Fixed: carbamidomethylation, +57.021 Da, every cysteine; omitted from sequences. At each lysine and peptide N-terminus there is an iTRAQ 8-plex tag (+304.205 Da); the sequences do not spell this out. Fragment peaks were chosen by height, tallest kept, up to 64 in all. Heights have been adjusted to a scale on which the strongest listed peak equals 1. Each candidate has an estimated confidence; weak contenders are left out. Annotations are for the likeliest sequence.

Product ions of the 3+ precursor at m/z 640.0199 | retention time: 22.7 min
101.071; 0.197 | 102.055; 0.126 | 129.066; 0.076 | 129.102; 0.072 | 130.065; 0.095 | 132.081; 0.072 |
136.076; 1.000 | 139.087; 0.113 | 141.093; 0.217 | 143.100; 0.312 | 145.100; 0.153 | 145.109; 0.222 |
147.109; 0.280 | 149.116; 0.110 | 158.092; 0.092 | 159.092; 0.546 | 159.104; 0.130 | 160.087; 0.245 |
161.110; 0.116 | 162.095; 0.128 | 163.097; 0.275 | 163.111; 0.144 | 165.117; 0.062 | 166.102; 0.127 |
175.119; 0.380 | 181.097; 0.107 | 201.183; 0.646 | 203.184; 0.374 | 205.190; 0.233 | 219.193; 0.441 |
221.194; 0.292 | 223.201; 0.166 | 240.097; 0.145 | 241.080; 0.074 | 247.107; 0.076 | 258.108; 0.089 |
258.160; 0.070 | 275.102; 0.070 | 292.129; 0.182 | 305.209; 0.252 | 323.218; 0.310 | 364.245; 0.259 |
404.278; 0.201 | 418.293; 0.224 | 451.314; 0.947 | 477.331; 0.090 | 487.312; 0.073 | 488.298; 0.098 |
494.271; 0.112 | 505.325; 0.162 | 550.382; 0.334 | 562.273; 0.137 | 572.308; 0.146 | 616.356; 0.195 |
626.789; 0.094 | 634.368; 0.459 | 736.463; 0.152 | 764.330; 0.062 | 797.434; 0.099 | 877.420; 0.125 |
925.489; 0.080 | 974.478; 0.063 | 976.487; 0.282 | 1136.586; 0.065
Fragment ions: 451.314 (y1), 550.382 (y2), 736.463 (y3), 505.325 (b2), 634.368 (b3), 797.434 (b4), 925.489 (b5), 487.312 (b2-H2O), 616.356 (b3-H2O), 364.245 (a1), 477.331 (a2), 101.071 (immonium Q), 102.055 (immonium E), 136.076 (immonium Y), 159.092 (immonium W), 305.209 (intact tag)
Top hit: SLEYQQEWVK
Confidence in the match: 0.95
Modifications: only the fixed ones
Elemental formula: C74[13C]14H136N20[15N]2O25
Calculated monoisotopic mass: 1917.0457 Da
Error: -4.1 ppm
Intensity explained: 37%
Backbone bonds with an ion: 7 of 9
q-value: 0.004
Protein: Thylakoid-associated protein (MAE_21600, B0JFX7)
Residues: 44-53
Organism: Microcystis aeruginosa

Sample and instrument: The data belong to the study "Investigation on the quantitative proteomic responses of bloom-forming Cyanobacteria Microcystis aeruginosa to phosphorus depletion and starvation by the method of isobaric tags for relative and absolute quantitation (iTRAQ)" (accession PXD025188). This sample is of Microcystis aeruginosa origin. The study asks how phosphorus limitation changes the proteome of the bloom-forming cyanobacterium Microcystis aeruginosa FACHB-905 and its microcystin production. Cultures were grown for 7 days at 5.4, 0.054 or 0 mg/L phosphorus, and biological replicates were combined in one 8-plex iTRAQ experiment. The runs are the 15 SCX fractions of that single labelled mixture. Sample details: strain: FACHB-905; material: cells; medium: BG-11 with varied phosphorus; time: 7 days; mixed conditions: phosphorus 5.4 mg/L (2 replicates), 0.054 mg/L (3 replicates), 0 mg/L (3 replicates); fraction: SCX fraction 6. Peptides were generated by digestion with trypsin. Tandem mass spectra were obtained on Q Exactive HF by means of HCD fragmentation.